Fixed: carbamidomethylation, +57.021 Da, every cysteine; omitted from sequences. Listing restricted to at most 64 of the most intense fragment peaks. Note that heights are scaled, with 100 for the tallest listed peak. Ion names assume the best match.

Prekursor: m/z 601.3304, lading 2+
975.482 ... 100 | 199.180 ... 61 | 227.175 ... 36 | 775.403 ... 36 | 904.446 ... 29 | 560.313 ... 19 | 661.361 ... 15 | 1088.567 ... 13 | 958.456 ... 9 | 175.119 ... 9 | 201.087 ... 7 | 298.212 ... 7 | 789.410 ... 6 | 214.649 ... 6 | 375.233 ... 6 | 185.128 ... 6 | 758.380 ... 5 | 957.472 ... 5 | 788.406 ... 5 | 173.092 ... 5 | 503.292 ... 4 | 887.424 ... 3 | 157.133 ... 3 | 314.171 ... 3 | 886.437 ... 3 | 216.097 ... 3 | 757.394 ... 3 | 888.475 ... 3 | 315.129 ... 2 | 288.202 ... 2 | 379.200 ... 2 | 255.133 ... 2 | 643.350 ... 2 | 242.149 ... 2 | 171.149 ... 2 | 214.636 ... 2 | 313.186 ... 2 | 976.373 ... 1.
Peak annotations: {"y2": 288.202, "y3": 375.233, "y4": 503.292, "y5": 560.313, "y6": 661.361, "y7": 775.403, "y8": 904.446, "y9": 975.482, "y10": 1088.567, "b2": 227.175, "b3": 298.212, "y6-H2O": 643.350, "y7-H2O": 757.394, "y7-NH3": 758.380, "y7-H2O++": 379.200, "y8-H2O": 886.437, "y8-NH3": 887.424, "y9-H2O": 957.472, "y9-NH3": 958.456, "a2": 199.180, "int. LA-CO": 157.133, "int. AE-CO": 173.092, "int. LA": 185.128, "int. AE": 201.087, "int. NT": 216.097, "int. LAE": 314.171, "int. AEN": 315.129}
Proposed peptides:
* ILAENTGQSVR[Methyl] 0.55
Precursor neutral mass: 1200.646 Da

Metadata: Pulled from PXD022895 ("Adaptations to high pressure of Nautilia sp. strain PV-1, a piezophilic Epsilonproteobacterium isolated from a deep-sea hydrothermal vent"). The sample comes from Nautilia sp. PV-1. The proteins underwent trypsin digestion. Spectra from Q Exactive HF.